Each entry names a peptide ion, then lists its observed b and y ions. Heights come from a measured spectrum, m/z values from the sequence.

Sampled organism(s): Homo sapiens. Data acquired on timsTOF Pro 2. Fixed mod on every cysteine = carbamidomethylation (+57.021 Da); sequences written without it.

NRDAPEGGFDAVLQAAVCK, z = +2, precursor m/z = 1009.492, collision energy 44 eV
<peaks>
386.18, 100 = b3
406.21, 64 = y3
477.25, 43 = y4
548.29, 23 = y5
676.34, 25 = y6
683.31, 11 = b6
740.33, 13 = b7
789.43, 26 = y7
944.42, 12 = b9
1059.45, 11 = b10
1229.55, 11 = b12
</peaks>

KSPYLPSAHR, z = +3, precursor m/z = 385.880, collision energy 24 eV
<peaks>
383.21, 28 = y3
422.23, 13 = y7 2+
470.25, 100 = y4
476.25, 95 = b4
567.30, 72 = y5
589.33, 32 = b5
680.38, 39 = y6
844.46, 77 = b8
</peaks>

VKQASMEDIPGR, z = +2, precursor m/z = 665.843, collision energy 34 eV
<peaks>
228.17, 62 = b2
329.19, 94 = y3
356.23, 35 = b3
427.27, 35 = b4
442.28, 61 = y4
514.30, 17 = b5
557.30, 100 = y5
645.34, 57 = b6
686.35, 83 = y6
817.39, 14 = y7
904.42, 29 = y8
975.46, 15 = y9
1002.49, 69 = b9
1103.52, 93 = y10
1231.61, 31 = y11
</peaks>